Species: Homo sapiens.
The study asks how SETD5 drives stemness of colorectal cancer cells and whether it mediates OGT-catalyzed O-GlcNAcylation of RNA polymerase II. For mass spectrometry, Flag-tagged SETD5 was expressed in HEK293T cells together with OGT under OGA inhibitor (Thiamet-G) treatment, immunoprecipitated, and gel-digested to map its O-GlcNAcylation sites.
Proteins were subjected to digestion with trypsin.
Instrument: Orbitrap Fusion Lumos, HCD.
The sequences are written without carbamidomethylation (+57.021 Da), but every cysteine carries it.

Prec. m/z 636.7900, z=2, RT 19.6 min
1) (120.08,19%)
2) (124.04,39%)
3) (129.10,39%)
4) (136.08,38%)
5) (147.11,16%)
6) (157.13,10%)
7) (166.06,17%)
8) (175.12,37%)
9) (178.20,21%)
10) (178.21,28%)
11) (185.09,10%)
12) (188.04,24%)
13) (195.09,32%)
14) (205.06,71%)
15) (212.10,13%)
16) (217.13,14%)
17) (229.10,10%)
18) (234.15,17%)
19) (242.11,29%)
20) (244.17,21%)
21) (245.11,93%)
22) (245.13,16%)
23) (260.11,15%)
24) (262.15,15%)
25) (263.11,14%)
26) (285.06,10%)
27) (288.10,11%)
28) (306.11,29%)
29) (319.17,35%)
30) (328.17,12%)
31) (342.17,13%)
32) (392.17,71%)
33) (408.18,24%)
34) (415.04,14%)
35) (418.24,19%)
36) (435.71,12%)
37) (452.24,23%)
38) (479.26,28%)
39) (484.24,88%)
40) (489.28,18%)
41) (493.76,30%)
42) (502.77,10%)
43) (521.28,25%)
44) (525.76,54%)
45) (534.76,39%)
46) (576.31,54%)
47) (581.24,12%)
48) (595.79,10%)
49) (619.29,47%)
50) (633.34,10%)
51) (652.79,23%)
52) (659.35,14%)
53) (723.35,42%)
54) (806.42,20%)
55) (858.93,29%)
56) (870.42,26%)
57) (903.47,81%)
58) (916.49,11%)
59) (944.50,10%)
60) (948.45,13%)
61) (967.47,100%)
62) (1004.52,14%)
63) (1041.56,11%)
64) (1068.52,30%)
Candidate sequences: {"GM(+15.99)TPFM(+15.99)SAVSGR": "99%"}
Calculated monoisotopic mass: 1271.5638 Da; Mass error: +1.3 ppm; Share of listed intensity explained: 53%; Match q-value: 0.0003; Protein match: E3 ubiquitin-protein ligase UBR5 (UBR5, O95071); Taxon: Homo sapiens; Measured neutral mass: 1271.565 Da
Ion assignments:
y1 +R: 175.12
y3 +SG: 319.17
y4 +V: 418.24
y5 +A: 489.28
y6 +S: 576.31
y7 +M(+15.99): 723.35
y8 +F: 870.42
y8^2+: 435.71
y9 +P: 967.47
y9^2+: 484.24
y10 +T: 1068.52
y10^2+: 534.76
b2 +GM(+15.99): 205.06
b3 +T: 306.11
y7-CH4SO: 659.35
y8-CH4SO: 806.42
y9-CH4SO: 903.47
y9-CH4SO^2+: 452.24
y10-CH4SO: 1004.52
y10-CH4SO^2+: 502.77
y10-H2O^2+: 525.76
b3-CH4SO: 242.11
b3-H2O: 288.10
PFM(+15.99) internal: 392.17
Imm-F: 120.08